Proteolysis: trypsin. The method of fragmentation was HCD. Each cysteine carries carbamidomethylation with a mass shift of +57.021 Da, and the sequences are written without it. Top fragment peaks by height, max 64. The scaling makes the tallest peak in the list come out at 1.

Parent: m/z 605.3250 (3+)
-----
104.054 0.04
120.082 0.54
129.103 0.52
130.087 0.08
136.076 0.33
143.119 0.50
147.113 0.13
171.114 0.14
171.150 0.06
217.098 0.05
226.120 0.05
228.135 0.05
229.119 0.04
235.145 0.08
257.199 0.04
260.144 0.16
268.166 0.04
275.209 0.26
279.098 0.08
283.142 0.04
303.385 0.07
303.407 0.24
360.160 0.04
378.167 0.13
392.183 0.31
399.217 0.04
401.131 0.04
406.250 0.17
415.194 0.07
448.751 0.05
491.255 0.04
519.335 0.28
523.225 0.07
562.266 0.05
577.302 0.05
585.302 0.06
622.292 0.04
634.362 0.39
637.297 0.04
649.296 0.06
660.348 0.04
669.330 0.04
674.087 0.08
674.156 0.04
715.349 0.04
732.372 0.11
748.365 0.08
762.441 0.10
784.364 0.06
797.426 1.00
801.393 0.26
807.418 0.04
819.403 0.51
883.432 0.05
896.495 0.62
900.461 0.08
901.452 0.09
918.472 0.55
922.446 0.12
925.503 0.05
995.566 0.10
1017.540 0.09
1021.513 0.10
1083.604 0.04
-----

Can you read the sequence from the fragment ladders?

The precursor ion at m/z 605.3250 carries charge 3+, so its neutral mass is 1812.953 Da.

y series, reading in from the C-terminus, initial value water plus a proton (19.018):
y1 147.113: +128.095 = K
y2 275.209: +128.096 = K
y3 406.250: +131.041 = M
y4 519.335: +113.085 = L/I
y5 634.362: +115.027 = D
y6 797.426: +163.064 = Y
y7 896.495: +99.069 = V
y8 995.566: +99.071 = V
From the last y ion to the whole peptide (MH+): 818.39 = an unread stretch

Starting from a proton (1.007), the b series reads from the N-terminus:
b2 171.114: +170.107 = a gap that may be A + V, or G + L/I (this step gives no order)
b3 228.135: +57.021 = G
b ion 585.302: +357.167 = an unread stretch
b ion 732.372: +147.070 = F
b ion 819.403: +87.031 = S
b ion 918.472: +99.069 = V
b ion 1017.540: +99.068 = V

From these steps alone: (170.107 Da)G(357.167 Da)FSVVYDLMKK. Each L may be isoleucine.

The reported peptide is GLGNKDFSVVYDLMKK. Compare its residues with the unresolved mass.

- GL: calculated 170.106, observed 170.107
- NKD: calculated 357.165, observed 357.167
Whole peptide: calculated 1812.944 Da, measured 1812.953.

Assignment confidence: 0.99
Peak identities: imm. M at 104.054, imm. F at 120.082, y1-H2O at 129.103, y1-NH3 at 130.087, imm. Y at 136.076, a2 at 143.119, y1 at 147.113, b2 at 171.114, b3 at 228.135, int. DL at 229.119, y2-H2O at 257.199, int. MK at 260.144, y2 at 275.209, int. YD at 279.098, int. DLM at 360.160, int. VYD at 378.167, int. YDL at 392.183, y6++ at 399.217, y3 at 406.250, int. GNKD at 415.194, y7++ at 448.751, int. VYDL at 491.255, y4 at 519.335, int. YDLM at 523.225, b6 at 585.302, y5 at 634.362, b7-NH3 at 715.349, b7 at 732.372, y6 at 797.426, b8-H2O at 801.393, b8 at 819.403, y7 at 896.495, b9-H2O at 900.461, b9-NH3 at 901.452, b9 at 918.472, y8 at 995.566, b10 at 1017.540